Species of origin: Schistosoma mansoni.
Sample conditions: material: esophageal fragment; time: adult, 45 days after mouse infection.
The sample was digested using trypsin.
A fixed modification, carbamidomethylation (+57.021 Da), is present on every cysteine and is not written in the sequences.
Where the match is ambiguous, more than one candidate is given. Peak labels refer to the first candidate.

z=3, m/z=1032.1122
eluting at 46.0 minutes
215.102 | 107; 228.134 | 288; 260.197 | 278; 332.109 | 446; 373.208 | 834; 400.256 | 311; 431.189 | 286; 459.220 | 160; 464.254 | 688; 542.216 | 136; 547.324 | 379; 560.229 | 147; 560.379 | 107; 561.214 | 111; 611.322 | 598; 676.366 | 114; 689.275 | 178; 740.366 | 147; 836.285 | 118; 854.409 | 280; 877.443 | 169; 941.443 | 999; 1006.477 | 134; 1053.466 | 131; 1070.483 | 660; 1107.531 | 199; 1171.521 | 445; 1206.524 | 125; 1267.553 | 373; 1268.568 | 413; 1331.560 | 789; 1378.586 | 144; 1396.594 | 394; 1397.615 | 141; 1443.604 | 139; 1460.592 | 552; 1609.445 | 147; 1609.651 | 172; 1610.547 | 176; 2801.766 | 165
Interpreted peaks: {"y2 +IK": 260.197, "y4 +GM[+15.9949]": 464.254, "y5 +F": 611.322, "y6 +E": 740.366, "y7 +N": 854.409, "y8 +S": 941.443, "y9 +E": 1070.483, "y10 +T": 1171.521, "y11 +C": 1331.560, "y12 +E": 1460.592, "b2 +IN": 228.134, "y4-CH4SO": 400.256, "y5-CH4SO": 547.324, "y6-CH4SO": 676.366, "y8-CH4SO": 877.443, "y9-NH3": 1053.466, "y10-CH4SO": 1107.531, "int. DV": 215.102, "int. SED": 332.109, "int. QTNS": 431.189}
Candidate sequences:
1) INTDQTNSTTQSEDVECTESNEFGM[+15.9949]IK, probability 0.90
Modified residues: oxidation on M25
Precursor mass error: +3.9 ppm
Explained intensity: 65%
Bonds covered: 11 of 26
Stretches of unproven order: I1-N2, T3-V15, G24-M25, I26-K27